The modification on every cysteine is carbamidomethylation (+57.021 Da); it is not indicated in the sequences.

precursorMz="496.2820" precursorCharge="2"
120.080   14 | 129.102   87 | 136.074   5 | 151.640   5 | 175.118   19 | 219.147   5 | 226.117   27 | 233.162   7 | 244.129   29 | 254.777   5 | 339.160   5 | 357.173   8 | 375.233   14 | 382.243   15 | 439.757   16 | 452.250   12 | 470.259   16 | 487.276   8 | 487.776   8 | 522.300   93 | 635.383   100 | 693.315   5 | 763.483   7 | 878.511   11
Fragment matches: 175.118 (y1 +R); 375.233 (y3 +SI); 522.300 (y4 +F); 635.383 (y5 +L); 763.483 (y6 +K); 382.243 (y6++); 878.511 (y7 +D); 439.757 (y7++); 357.173 (b3 +(ac)-ADK); 470.259 (b4 +L); 339.160 (b3-H2O); 452.250 (b4-H2O); 487.276 (prec-H2O++); 244.129 (internal DK); 120.080 (Imm-F); 487.776 (prec-H2O++ iso1)
Best hit: (ac)-ADKLFSIR
Conf.: 99%
Runners-up: none close
Elemental formula: C45H74N12O13; Theoretical neutral mass: 990.5498 Da; Precursor mass error: -0.4 ppm; Bond coverage: 6 of 7; Source protein: Coatomer subunit epsilon (cope-1, O62246); Neutral mass: 990.549 Da; Order not shown by the fragments: S6-I7

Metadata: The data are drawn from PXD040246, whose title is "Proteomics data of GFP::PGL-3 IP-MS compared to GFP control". Species of origin: Caenorhabditis elegans. Sample details: material: embryos; treatment: heat stress (26 °C); extract: GFP-Trap immunoprecipitation. Protein digestion was performed with trypsin. MS/MS on Orbitrap Exploris 480, fragmentation by HCD.